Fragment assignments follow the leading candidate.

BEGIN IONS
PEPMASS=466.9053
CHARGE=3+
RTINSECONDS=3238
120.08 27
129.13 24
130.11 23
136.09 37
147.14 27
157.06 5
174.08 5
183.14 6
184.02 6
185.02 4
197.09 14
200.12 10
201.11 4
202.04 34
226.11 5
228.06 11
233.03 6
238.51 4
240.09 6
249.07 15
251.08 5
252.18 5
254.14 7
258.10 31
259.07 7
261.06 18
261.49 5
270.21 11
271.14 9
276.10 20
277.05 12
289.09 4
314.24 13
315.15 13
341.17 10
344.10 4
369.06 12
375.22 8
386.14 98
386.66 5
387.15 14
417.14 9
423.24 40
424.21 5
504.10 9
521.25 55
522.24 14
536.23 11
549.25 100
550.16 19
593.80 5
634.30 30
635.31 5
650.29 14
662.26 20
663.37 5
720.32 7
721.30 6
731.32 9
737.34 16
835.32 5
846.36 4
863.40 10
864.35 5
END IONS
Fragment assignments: 549.25 b4, 386.14 b3, 521.25 a4, 423.24 y3, 136.09 Imm-Y, 258.10 y2-18, 147.14 y1, 120.08 Imm-F, 129.13 y1-18, 276.10 y2, 662.26 b5, 550.16 b4+i, 737.34 y6, 650.29 y5, 369.06 y6(2+) or b3-17, 536.23 y4, 863.40 b7, 731.32 b6-18, 375.22 b6(2+), 720.32 y6-17, 254.14 b2-17, 424.21 y3+i, 663.37 b5+i, 864.35 b7+i, 846.36 b7-17
Call: (cam)-GRDYLSNIFEK
Match confidence: medium, 70%
Not ruled out: n/a

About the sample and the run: The digestion used trypsin. MS/MS fragmentation: HCD. Fragments were measured at unit resolution, so match them within 0.5 m/z.